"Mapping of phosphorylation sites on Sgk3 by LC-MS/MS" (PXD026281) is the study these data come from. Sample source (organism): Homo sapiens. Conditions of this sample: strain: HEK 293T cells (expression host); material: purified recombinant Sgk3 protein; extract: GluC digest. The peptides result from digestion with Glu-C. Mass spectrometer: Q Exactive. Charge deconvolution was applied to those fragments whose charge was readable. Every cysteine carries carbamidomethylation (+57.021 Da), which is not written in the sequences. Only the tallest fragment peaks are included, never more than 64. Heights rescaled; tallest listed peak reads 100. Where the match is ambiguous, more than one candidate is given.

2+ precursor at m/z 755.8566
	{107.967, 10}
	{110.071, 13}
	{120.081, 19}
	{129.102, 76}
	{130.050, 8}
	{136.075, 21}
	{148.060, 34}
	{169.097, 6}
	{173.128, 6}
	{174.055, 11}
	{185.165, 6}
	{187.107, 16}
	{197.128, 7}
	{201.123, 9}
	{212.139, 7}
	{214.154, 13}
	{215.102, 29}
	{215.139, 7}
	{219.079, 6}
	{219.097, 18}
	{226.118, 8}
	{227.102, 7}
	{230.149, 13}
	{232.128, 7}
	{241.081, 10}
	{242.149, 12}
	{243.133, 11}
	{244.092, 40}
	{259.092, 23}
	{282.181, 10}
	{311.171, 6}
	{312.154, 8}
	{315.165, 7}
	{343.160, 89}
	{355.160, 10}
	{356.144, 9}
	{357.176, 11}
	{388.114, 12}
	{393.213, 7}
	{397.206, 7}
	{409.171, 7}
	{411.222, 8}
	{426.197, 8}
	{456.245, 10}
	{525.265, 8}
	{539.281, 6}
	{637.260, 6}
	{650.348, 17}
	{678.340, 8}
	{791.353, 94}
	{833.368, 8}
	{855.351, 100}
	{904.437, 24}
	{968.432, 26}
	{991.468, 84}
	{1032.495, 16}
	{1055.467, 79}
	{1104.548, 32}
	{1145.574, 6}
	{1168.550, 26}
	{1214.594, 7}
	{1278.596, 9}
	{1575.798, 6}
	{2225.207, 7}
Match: VDQLSLPQELM[+15.9949]AE with a sodium ion in place of a proton (+21.982 Da) (unlocalised), probability 0.90
Source protein: Host cell factor 1 (HCFC1, P51610)
Precursor neutral mass: 1509.699 Da
Peak annotations: 130.050: y(1)-H2O+, 148.060: y(1)+, 187.107: a(2)+, 215.102: b(2)+, 219.097: y(2)+, 315.165: a(3)+, 343.160: b(3)+, 357.176: internal DQL, 456.245: b(4)+, 525.265: b(5)-H2O+, 637.260: internal PQE[+21.9819]LM[+15.9949], 791.353: y(7)-CH4SO+, 855.351: y(7)+, 904.437: y(8)-CH4SO+, 968.432: y(8)+, 991.468: y(9)-CH4SO+, 1032.495: b(9)+, 1055.467: y(9)+, 1104.548: y(10)-CH4SO+, 1145.574: b(10)+, 1168.550: y(10)+, 1278.596: y(11)-H2O+